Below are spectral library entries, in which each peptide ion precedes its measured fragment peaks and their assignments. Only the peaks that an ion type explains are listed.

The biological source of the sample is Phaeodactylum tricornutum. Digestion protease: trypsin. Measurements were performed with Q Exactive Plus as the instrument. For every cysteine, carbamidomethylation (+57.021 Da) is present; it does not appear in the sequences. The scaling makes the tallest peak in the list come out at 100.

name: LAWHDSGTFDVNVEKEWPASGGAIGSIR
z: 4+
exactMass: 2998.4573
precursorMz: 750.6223
peakList:
  - [214.118, 12, "int VN"]
  - [240.133, 24, "int EK-H2O"]
  - [256.129, 14, "int PAS"]
  - [258.144, 14, "int EK"]
  - [263.101, 10, "int FD"]
  - [271.176, 10, "y2-NH3+"]
  - [343.161, 9, "int NVE"]
  - [432.256, 100, "y4+"]
  - [493.274, 13, "y11++"]
  - [508.263, 17, "b4+"]
  - [545.339, 54, "y5+"]
  - [565.747, 18, "b10++"]
  - [573.266, 11, "int EKEW"]
  - [616.373, 12, "y6+"]
  - [623.292, 19, "b5+"]
  - [672.309, 10, "b12++"]
  - [673.402, 27, "y7+"]
  - [730.422, 56, "y8+"]
  - [817.449, 87, "y9+"]
  - [850.388, 16, "b8-H2O+"]
  - [868.385, 26, "b8+"]
  - [888.488, 37, "y10+"]
  - [914.929, 18, "b16++"]
  - [985.544, 52, "y11+"]
  - [1007.967, 9, "b17++"]
  - [1008.469, 13, "b17++ iso1"]
  - [1015.481, 14, "b9+"]
  - [1130.490, 57, "b10+"]
  - [1171.612, 18, "y12+"]
  - [1229.562, 22, "b11+"]
  - [1343.607, 14, "b12+"]
  - [1442.658, 10, "b13+"]
  - [1571.709, 9, "b14+"]
Assignment confidence: firm

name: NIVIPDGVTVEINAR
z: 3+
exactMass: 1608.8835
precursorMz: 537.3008
peakList:
  - [158.091, 8, "y1-NH3+"]
  - [173.127, 57, "int VT-CO"]
  - [175.118, 31, "y1+"]
  - [183.112, 17, "int VT-H2O"]
  - [185.163, 21, "int IV-CO"]
  - [200.138, 100, "a2+"]
  - [201.122, 31, "int VT"]
  - [213.085, 16, "int PD"]
  - [213.158, 10, "int IV"]
  - [228.133, 54, "b2+"]
  - [270.106, 24, "int PDG"]
  - [327.200, 54, "b3+"]
  - [343.170, 9, "y3-NH3+"]
  - [360.196, 16, "y3+"]
  - [369.173, 16, "int PDGV"]
  - [440.286, 13, "b4+"]
  - [473.280, 50, "y4+"]
  - [584.315, 8, "y5-H2O+"]
  - [602.321, 98, "y5+"]
  - [701.390, 39, "y6+"]
  - [802.436, 67, "y7+"]
  - [958.519, 13, "y9+"]
Assignment confidence: firm